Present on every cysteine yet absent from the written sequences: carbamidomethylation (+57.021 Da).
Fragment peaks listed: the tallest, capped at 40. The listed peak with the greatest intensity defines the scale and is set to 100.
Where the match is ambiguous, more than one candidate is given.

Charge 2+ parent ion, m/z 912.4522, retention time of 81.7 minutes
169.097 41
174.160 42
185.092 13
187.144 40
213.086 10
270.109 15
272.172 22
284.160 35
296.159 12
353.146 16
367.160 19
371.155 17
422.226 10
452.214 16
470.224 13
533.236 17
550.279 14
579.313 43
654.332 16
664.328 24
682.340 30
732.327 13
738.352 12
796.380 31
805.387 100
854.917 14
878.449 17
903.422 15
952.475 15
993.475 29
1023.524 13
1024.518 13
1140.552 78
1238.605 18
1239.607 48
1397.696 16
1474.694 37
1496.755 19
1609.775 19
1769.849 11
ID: TLPDGTVFDTNIQTSSK
Assignment confidence: firm, 99%
Molecular formula: C78H126N20O30; Calculated monoisotopic mass: 1822.8949 Da; Precursor mass error: -2.8 ppm; Explained intensity: 48%; Bonds covered: 8 of 16; Precursor neutral mass: 1822.890 Da; Peptide ends: one end was not made by the enzyme
Interpreted peaks: 422.226 y4, 550.279 y5, 878.449 y8, 993.475 y9, 1140.552 y10, 1239.607 y11, 1397.696 y13, 1609.775 y15, 805.387 y15^2, 796.380 y15-H2O^2, 187.144 a2, 185.092 int PD-CO, 213.086 int PD, 270.109 int PDG, 371.155 int PDGT, 470.224 int PDGTV

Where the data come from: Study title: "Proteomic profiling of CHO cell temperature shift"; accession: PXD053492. Sample source (organism): Cricetulus griseus. Sample conditions: strain: CHO-K1 (monoclonal antibody producing); material: cells; medium: SFM-II; treatment: temperature shift to 31 °C. The peptides come from proteins digested with trypsin. The fragmentation method was HCD, and the measurements were made on Orbitrap Eclipse.